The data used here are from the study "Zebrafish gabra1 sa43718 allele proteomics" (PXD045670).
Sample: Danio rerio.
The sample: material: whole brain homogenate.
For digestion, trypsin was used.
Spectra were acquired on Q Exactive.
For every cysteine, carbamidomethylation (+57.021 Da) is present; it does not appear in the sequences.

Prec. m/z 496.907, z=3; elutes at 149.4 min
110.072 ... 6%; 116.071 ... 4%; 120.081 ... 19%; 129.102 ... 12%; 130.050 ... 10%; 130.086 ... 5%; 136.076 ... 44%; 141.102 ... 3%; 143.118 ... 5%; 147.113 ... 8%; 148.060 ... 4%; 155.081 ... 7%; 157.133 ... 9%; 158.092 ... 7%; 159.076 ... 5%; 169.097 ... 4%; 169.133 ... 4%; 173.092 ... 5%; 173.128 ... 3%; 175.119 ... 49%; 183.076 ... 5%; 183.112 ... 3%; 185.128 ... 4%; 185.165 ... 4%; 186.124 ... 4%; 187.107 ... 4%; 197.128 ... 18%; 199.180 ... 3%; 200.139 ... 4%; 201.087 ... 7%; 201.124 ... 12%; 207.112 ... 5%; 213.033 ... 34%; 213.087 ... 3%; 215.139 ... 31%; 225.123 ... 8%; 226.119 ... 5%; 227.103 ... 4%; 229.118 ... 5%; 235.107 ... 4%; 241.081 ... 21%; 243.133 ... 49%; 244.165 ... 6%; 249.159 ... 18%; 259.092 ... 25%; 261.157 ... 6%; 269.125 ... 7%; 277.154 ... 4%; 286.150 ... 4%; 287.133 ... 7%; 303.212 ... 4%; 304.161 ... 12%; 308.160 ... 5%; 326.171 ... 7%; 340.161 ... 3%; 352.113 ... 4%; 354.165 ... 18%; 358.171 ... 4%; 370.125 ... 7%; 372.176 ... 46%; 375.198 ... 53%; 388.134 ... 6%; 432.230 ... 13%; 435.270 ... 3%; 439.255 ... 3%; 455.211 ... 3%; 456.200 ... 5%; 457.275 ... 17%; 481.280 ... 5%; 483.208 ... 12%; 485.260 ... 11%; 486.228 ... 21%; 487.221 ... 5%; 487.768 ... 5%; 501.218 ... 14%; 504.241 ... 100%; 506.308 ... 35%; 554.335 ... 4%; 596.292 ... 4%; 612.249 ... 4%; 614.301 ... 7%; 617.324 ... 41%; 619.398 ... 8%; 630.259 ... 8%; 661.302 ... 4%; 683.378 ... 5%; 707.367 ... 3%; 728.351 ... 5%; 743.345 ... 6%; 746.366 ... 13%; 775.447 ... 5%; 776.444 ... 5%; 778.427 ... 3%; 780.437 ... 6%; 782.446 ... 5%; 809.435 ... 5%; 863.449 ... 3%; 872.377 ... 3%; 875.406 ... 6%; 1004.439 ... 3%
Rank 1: IEELEEELEAER
Conf.: about even, 50%
Competing matches: IEELEEEIEAER - about even, 50%
Neutral mass: 1487.699 Da
Annotated peaks (best match): 175.119 -> y1, 304.161 -> y2, 375.198 -> y3, 504.241 -> y4, 617.324 -> y5, 746.366 -> y6, 875.406 -> y7, 243.133 -> b2, 372.176 -> b3, 485.260 -> b4, 614.301 -> b5, 743.345 -> b6, 158.092 -> y1-NH3, 286.150 -> y2-H2O, 287.133 -> y2-NH3, 358.171 -> y3-NH3, 486.228 -> y4-H2O, 728.351 -> y6-H2O, 225.123 -> b2-H2O, 354.165 -> b3-H2O, 596.292 -> b5-H2O, 215.139 -> a2, 173.092 -> internal EA-CO, 183.076 -> internal EA-H2O, 201.087 -> internal EA, 241.081 -> internal EE-H2O, 259.092 -> internal EE, 370.125 -> internal EEE-H2O, 388.134 -> internal EEE, 501.218 -> internal EELE